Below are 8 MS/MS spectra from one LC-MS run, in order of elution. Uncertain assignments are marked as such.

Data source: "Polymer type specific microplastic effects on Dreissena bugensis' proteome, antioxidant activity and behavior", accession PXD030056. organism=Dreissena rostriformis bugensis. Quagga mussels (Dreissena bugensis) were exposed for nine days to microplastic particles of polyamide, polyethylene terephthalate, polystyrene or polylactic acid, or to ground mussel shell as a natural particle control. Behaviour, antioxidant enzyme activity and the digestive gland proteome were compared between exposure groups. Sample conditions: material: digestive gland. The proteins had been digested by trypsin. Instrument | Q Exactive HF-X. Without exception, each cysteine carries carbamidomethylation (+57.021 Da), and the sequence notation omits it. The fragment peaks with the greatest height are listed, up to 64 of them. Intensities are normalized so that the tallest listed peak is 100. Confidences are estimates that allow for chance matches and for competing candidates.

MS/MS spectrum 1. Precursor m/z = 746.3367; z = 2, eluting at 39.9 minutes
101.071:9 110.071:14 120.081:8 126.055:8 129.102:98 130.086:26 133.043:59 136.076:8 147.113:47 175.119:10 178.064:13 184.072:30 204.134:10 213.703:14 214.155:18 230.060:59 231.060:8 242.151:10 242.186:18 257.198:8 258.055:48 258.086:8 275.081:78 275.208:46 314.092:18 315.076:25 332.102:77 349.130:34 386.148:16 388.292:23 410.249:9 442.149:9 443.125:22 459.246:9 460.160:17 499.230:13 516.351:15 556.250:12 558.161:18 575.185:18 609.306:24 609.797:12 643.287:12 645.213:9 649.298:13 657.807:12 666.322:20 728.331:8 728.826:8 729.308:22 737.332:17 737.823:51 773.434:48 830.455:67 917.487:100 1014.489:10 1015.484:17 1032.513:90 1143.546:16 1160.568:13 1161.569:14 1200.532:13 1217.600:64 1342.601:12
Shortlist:
- CNGQDSGPCQLKK	secure
Fragment annotation:
101.071 9 imm. Q
110.071 14 unassigned
120.081 8 unassigned
126.055 8 unassigned
129.102 98 y1-H2O
130.086 26 y1-NH3
133.043 59 a1
136.076 8 unassigned
147.113 47 y1
175.119 10 unassigned
178.064 13 unassigned
184.072 30 unassigned
204.134 10 unassigned
213.703 14 unassigned
214.155 18 internal QL-CO
230.060 59 unassigned
231.060 8 unassigned
242.151 10 internal QL
242.186 18 internal LK
257.198 8 y2-H2O
258.055 48 b2-NH3
258.086 8 unassigned
275.081 78 b2
275.208 46 y2
314.092 18 b3-H2O
315.076 25 b3-NH3
332.102 77 b3
349.130 34 unassigned
386.148 16 internal PCQ
388.292 23 y3
410.249 9 unassigned
442.149 9 b4-H2O
443.125 22 unassigned
459.246 9 y8^2
460.160 17 b4
499.230 13 internal PCQL
516.351 15 y4
556.250 12 unassigned
558.161 18 b5-NH3
575.185 18 b5
609.306 24 y11^2
609.797 12 unassigned
643.287 12 unassigned
645.213 9 unassigned
649.298 13 unassigned
657.807 12 y12-NH3^2
666.322 20 y12^2
728.331 8 unassigned
728.826 8 unassigned
729.308 22 unassigned
737.332 17 precursor-H2O^2
737.823 51 precursor-NH3^2
773.434 48 y6
830.455 67 y7
917.487 100 y8
1014.489 10 unassigned
1015.484 17 y9-NH3
1032.513 90 y9
1143.546 16 y10-NH3
1160.568 13 y10
1161.569 14 y10+i
1200.532 13 unassigned
1217.600 64 y11
1342.601 12 unassigned

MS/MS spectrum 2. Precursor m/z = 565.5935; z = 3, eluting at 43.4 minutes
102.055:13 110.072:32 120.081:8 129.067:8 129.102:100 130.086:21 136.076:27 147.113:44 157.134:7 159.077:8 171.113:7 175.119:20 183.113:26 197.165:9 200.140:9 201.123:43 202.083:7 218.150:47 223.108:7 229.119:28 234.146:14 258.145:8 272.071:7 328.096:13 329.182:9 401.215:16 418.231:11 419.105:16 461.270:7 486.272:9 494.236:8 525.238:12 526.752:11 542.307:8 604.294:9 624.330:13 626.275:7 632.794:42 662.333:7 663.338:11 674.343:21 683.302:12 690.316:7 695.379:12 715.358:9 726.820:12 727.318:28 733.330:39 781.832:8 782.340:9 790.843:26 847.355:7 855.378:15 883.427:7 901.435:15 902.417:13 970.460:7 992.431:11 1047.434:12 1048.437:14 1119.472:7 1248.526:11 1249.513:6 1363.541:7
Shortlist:
- LDSNPDREYGEAEAK selected as M+1	secure
Fragment annotation:
102.055 13 imm. E
110.072 32 unassigned
120.081 8 unassigned
129.067 8 unassigned
129.102 100 y1-H2O
130.086 21 y1-NH3
136.076 27 imm. Y
147.113 44 y1
157.134 7 unassigned
159.077 8 unassigned
171.113 7 unassigned
175.119 20 unassigned
183.113 26 unassigned
197.165 9 unassigned
200.140 9 y2-H2O
201.123 43 a2
202.083 7 unassigned
218.150 47 y2
223.108 7 unassigned
229.119 28 b2
234.146 14 unassigned
258.145 8 unassigned
272.071 7 unassigned
328.096 13 unassigned
329.182 9 y3-H2O
401.215 16 unassigned
418.231 11 y4
419.105 16 unassigned
461.270 7 unassigned
486.272 9 unassigned
494.236 8 unassigned
525.238 12 unassigned
526.752 11 y9^2
542.307 8 unassigned
604.294 9 y6
624.330 13 unassigned
626.275 7 unassigned
632.794 42 y11^2
662.333 7 unassigned
663.338 11 unassigned
674.343 21 unassigned
683.302 12 unassigned
690.316 7 unassigned
695.379 12 unassigned
715.358 9 unassigned
726.820 12 unassigned
727.318 28 unassigned
733.330 39 y13^2
781.832 8 unassigned
782.340 9 unassigned
790.843 26 y14^2
847.355 7 unassigned
855.378 15 unassigned
883.427 7 unassigned
901.435 15 unassigned
902.417 13 unassigned
970.460 7 unassigned
992.431 11 unassigned
1047.434 12 unassigned
1048.437 14 unassigned
1119.472 7 unassigned
1248.526 11 unassigned
1249.513 6 unassigned
1363.541 7 unassigned

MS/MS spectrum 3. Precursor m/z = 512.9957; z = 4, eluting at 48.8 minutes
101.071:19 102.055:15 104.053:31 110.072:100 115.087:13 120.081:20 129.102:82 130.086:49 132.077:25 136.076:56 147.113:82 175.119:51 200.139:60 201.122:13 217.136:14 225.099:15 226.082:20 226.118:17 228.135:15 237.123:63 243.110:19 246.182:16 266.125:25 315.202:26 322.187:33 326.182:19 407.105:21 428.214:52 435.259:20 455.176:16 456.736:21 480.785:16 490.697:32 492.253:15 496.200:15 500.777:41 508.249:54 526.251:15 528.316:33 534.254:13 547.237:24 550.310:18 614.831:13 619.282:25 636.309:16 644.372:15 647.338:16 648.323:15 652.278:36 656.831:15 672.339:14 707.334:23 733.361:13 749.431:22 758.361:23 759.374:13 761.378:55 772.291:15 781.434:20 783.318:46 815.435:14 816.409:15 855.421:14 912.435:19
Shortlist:
- GAHIKEHDYYTPQGEFR selected as M+1	secure
Fragment annotation:
101.071 19 a2
102.055 15 imm. E
104.053 31 unassigned
110.072 100 imm. H
115.087 13 unassigned
120.081 20 imm. F
129.102 82 unassigned
130.086 49 unassigned
132.077 25 unassigned
136.076 56 imm. Y
147.113 82 unassigned
175.119 51 y1
200.139 60 unassigned
201.122 13 unassigned
217.136 14 unassigned
225.099 15 unassigned
226.082 20 unassigned
226.118 17 y3^2
228.135 15 unassigned
237.123 63 unassigned
243.110 19 unassigned
246.182 16 unassigned
266.125 25 b3
315.202 26 unassigned
322.187 33 y2
326.182 19 unassigned
407.105 21 unassigned
428.214 52 unassigned
435.259 20 unassigned
455.176 16 unassigned
456.736 21 unassigned
480.785 16 unassigned
490.697 32 unassigned
492.253 15 unassigned
496.200 15 unassigned
500.777 41 unassigned
508.249 54 y4
526.251 15 b9^2
528.316 33 unassigned
534.254 13 unassigned
547.237 24 unassigned
550.310 18 unassigned
614.831 13 unassigned
619.282 25 y5-NH3
636.309 16 y5
644.372 15 unassigned
647.338 16 unassigned
648.323 15 unassigned
652.278 36 unassigned
656.831 15 unassigned
672.339 14 unassigned
707.334 23 unassigned
733.361 13 y6
749.431 22 unassigned
758.361 23 unassigned
759.374 13 unassigned
761.378 55 unassigned
772.291 15 unassigned
781.434 20 unassigned
783.318 46 unassigned
815.435 14 unassigned
816.409 15 unassigned
855.421 14 unassigned
912.435 19 unassigned

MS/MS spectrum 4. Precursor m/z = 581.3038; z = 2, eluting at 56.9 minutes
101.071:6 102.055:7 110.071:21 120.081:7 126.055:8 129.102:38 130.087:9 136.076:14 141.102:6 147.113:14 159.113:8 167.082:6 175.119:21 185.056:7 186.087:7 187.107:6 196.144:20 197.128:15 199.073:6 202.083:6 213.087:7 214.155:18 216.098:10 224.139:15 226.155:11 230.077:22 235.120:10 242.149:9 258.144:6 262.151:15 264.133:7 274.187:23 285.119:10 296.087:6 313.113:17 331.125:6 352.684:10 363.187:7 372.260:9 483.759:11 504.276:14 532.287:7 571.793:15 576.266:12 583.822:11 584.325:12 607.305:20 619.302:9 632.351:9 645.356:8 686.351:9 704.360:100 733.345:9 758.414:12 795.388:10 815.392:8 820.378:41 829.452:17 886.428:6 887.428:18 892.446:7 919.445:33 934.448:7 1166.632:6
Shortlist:
- QLVSNDLESR selected as M+1	secure
Fragment annotation:
101.071 6 a1
102.055 7 imm. E
110.071 21 unassigned
120.081 7 unassigned
126.055 8 unassigned
129.102 38 unassigned
130.087 9 unassigned
136.076 14 unassigned
141.102 6 unassigned
147.113 14 unassigned
159.113 8 unassigned
167.082 6 unassigned
175.119 21 y1
185.056 7 unassigned
186.087 7 unassigned
187.107 6 unassigned
196.144 20 unassigned
197.128 15 unassigned
199.073 6 unassigned
202.083 6 unassigned
213.087 7 unassigned
214.155 18 a2
216.098 10 unassigned
224.139 15 b2-H2O
226.155 11 unassigned
230.077 22 unassigned
235.120 10 unassigned
242.149 9 b2
258.144 6 unassigned
262.151 15 y2
264.133 7 unassigned
274.187 23 unassigned
285.119 10 unassigned
296.087 6 unassigned
313.113 17 unassigned
331.125 6 unassigned
352.684 10 unassigned
363.187 7 unassigned
372.260 9 unassigned
483.759 11 unassigned
504.276 14 y4
532.287 7 unassigned
571.793 15 precursor-H2O^2
576.266 12 unassigned
583.822 11 unassigned
584.325 12 unassigned
607.305 20 unassigned
619.302 9 y5
632.351 9 unassigned
645.356 8 unassigned
686.351 9 unassigned
704.360 100 unassigned
733.345 9 y6
758.414 12 unassigned
795.388 10 unassigned
815.392 8 unassigned
820.378 41 y7
829.452 17 unassigned
886.428 6 unassigned
887.428 18 unassigned
892.446 7 unassigned
919.445 33 y8
934.448 7 unassigned
1166.632 6 unassigned

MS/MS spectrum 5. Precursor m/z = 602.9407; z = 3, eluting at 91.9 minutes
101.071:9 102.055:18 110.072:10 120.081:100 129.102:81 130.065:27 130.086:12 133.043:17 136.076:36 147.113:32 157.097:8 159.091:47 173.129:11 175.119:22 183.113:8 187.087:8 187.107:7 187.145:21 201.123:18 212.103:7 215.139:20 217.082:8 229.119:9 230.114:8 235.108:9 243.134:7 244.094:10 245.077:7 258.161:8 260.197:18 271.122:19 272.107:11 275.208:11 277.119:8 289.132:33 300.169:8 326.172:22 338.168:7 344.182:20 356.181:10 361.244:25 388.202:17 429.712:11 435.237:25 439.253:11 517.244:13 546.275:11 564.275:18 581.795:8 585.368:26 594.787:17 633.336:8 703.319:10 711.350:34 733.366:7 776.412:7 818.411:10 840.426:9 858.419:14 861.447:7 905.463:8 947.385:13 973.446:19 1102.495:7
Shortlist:
- CKVEWEDFFECKK selected as M+2	secure
Fragment annotation:
101.071 9 unassigned
102.055 18 imm. E
110.072 10 unassigned
120.081 100 imm. F
129.102 81 y1-H2O
130.065 27 unassigned
130.086 12 y1-NH3
133.043 17 a1
136.076 36 unassigned
147.113 32 y1
157.097 8 unassigned
159.091 47 imm. W
173.129 11 unassigned
175.119 22 unassigned
183.113 8 unassigned
187.087 8 unassigned
187.107 7 unassigned
187.145 21 unassigned
201.123 18 internal VE-CO
212.103 7 unassigned
215.139 20 unassigned
217.082 8 internal ED-CO
229.119 9 internal VE
230.114 8 unassigned
235.108 9 unassigned
243.134 7 unassigned
244.094 10 unassigned
245.077 7 internal ED
258.161 8 unassigned
260.197 18 unassigned
271.122 19 b2-H2O
272.107 11 b2-NH3
275.208 11 y2
277.119 8 internal FE
289.132 33 b2
300.169 8 unassigned
326.172 22 unassigned
338.168 7 unassigned
344.182 20 unassigned
356.181 10 y5^2
361.244 25 unassigned
388.202 17 b3
429.712 11 y6^2
435.237 25 y3
439.253 11 unassigned
517.244 13 b4
546.275 11 y4-H2O
564.275 18 y4
581.795 8 unassigned
585.368 26 unassigned
594.787 17 unassigned
633.336 8 unassigned
703.319 10 b5
711.350 34 y5
733.366 7 unassigned
776.412 7 unassigned
818.411 10 unassigned
840.426 9 unassigned
858.419 14 y6
861.447 7 unassigned
905.463 8 unassigned
947.385 13 b7
973.446 19 y7
1102.495 7 y8

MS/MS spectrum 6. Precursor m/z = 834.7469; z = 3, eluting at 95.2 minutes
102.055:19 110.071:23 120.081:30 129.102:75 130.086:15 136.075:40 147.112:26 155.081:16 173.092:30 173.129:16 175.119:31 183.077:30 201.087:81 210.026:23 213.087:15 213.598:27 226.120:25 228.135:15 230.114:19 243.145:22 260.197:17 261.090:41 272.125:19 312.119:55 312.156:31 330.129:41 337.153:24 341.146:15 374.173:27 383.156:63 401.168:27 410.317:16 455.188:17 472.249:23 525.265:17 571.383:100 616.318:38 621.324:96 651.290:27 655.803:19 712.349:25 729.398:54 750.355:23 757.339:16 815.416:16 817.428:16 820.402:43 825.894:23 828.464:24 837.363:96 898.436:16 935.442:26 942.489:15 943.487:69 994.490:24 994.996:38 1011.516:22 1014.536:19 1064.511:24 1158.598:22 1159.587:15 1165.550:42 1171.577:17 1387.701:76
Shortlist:
- EAEAISAAENKPFEAPCDPTLLK selected as M+1	secure
Fragment annotation:
102.055 19 a1
110.071 23 unassigned
120.081 30 imm. F
129.102 75 y1-H2O
130.086 15 y1-NH3
136.075 40 unassigned
147.112 26 y1
155.081 16 unassigned
173.092 30 a2
173.129 16 unassigned
175.119 31 unassigned
183.077 30 b2-H2O
201.087 81 b2
210.026 23 unassigned
213.087 15 unassigned
213.598 27 unassigned
226.120 25 unassigned
228.135 15 unassigned
230.114 19 internal SAA
243.145 22 unassigned
260.197 17 y2
261.090 41 unassigned
272.125 19 internal AEA
312.119 55 b3-H2O
312.156 31 unassigned
330.129 41 b3
337.153 24 unassigned
341.146 15 unassigned
374.173 27 internal PFE
383.156 63 b4-H2O
401.168 27 b4
410.317 16 unassigned
455.188 17 unassigned
472.249 23 y8^2
525.265 17 unassigned
571.383 100 y5
616.318 38 unassigned
621.324 96 unassigned
651.290 27 unassigned
655.803 19 unassigned
712.349 25 unassigned
729.398 54 unassigned
750.355 23 unassigned
757.339 16 unassigned
815.416 16 y14^2
817.428 16 unassigned
820.402 43 unassigned
825.894 23 unassigned
828.464 24 unassigned
837.363 96 unassigned
898.436 16 unassigned
935.442 26 unassigned
942.489 15 unassigned
943.487 69 y8
994.490 24 y18^2
994.996 38 y18^2+i
1011.516 22 unassigned
1014.536 19 y9
1064.511 24 unassigned
1158.598 22 unassigned
1159.587 15 unassigned
1165.550 42 unassigned
1171.577 17 unassigned
1387.701 76 y12

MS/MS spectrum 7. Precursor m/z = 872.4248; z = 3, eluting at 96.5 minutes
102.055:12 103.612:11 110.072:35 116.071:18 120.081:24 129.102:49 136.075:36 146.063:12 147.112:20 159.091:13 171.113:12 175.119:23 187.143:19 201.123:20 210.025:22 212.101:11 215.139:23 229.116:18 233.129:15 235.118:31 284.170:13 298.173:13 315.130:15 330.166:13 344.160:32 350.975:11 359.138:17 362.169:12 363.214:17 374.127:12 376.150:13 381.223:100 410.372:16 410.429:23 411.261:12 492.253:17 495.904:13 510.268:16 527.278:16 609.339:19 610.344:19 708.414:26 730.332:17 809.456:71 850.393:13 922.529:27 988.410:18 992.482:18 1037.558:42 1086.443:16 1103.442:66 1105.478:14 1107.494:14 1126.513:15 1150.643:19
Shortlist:
- GSNDDKIEEDPYTIDITVVEPHK selected as M+1	secure
Fragment annotation:
102.055 12 imm. E
103.612 11 unassigned
110.072 35 imm. H
116.071 18 unassigned
120.081 24 unassigned
129.102 49 y1-H2O
136.075 36 imm. Y
146.063 12 unassigned
147.112 20 y1
159.091 13 unassigned
171.113 12 unassigned
175.119 23 unassigned
187.143 19 internal TI-CO
201.123 20 internal TV
210.025 22 unassigned
212.101 11 unassigned
215.139 23 internal TI
229.116 18 internal ID
233.129 15 unassigned
235.118 31 internal PH
284.170 13 y2
298.173 13 unassigned
315.130 15 unassigned
330.166 13 internal TID
344.160 32 internal PYT-H2O
350.975 11 unassigned
359.138 17 unassigned
362.169 12 internal PYT
363.214 17 y3-H2O
374.127 12 b4
376.150 13 internal DPY
381.223 100 y3
410.372 16 unassigned
410.429 23 unassigned
411.261 12 unassigned
492.253 17 y4-H2O
495.904 13 unassigned
510.268 16 y4
527.278 16 unassigned
609.339 19 y5
610.344 19 y5+i
708.414 26 y6
730.332 17 b7
809.456 71 y7
850.393 13 unassigned
922.529 27 y8
988.410 18 b9
992.482 18 unassigned
1037.558 42 y9
1086.443 16 unassigned
1103.442 66 b10
1105.478 14 unassigned
1107.494 14 unassigned
1126.513 15 unassigned
1150.643 19 y10

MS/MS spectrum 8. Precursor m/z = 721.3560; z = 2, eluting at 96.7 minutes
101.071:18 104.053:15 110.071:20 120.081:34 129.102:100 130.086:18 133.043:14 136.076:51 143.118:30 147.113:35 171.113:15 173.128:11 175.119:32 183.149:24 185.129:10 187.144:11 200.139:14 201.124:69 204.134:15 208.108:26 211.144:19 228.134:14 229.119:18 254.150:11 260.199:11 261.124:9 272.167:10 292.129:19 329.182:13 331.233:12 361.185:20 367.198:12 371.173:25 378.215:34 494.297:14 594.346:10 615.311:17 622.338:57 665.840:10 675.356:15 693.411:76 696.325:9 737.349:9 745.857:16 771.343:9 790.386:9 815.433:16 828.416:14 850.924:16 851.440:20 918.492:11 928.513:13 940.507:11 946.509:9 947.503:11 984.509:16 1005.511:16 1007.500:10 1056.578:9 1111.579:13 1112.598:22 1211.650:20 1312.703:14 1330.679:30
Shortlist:
- DLNN[Deamidated]GVNVTFYGK	uncertain
- DLNNGVNVTFYGK selected as M+1	outside chance
- DLN[Deamidated]NGVNVTFYGK	outside chance
Fragment annotation (best match):
101.071 18 unassigned
104.053 15 unassigned
110.071 20 unassigned
120.081 34 imm. F
129.102 100 y1-H2O
130.086 18 y1-NH3
133.043 14 unassigned
136.076 51 imm. Y
143.118 30 unassigned
147.113 35 y1
171.113 15 unassigned
173.128 11 unassigned
175.119 32 unassigned
183.149 24 unassigned
185.129 10 unassigned
187.144 11 unassigned
200.139 14 unassigned
201.124 69 a2
204.134 15 y2
208.108 26 unassigned
211.144 19 unassigned
228.134 14 unassigned
229.119 18 b2
254.150 11 unassigned
260.199 11 unassigned
261.124 9 unassigned
272.167 10 unassigned
292.129 19 unassigned
329.182 13 unassigned
331.233 12 unassigned
361.185 20 unassigned
367.198 12 y3
371.173 25 unassigned
378.215 34 unassigned
494.297 14 unassigned
594.346 10 unassigned
615.311 17 y5
622.338 57 unassigned
665.840 10 unassigned
675.356 15 unassigned
693.411 76 unassigned
696.325 9 unassigned
737.349 9 unassigned
745.857 16 unassigned
771.343 9 unassigned
790.386 9 unassigned
815.433 16 unassigned
828.416 14 y7
850.924 16 unassigned
851.440 20 unassigned
918.492 11 unassigned
928.513 13 unassigned
940.507 11 unassigned
946.509 9 unassigned
947.503 11 unassigned
984.509 16 y9
1005.511 16 unassigned
1007.500 10 unassigned
1056.578 9 unassigned
1111.579 13 unassigned
1112.598 22 unassigned
1211.650 20 unassigned
1312.703 14 unassigned
1330.679 30 unassigned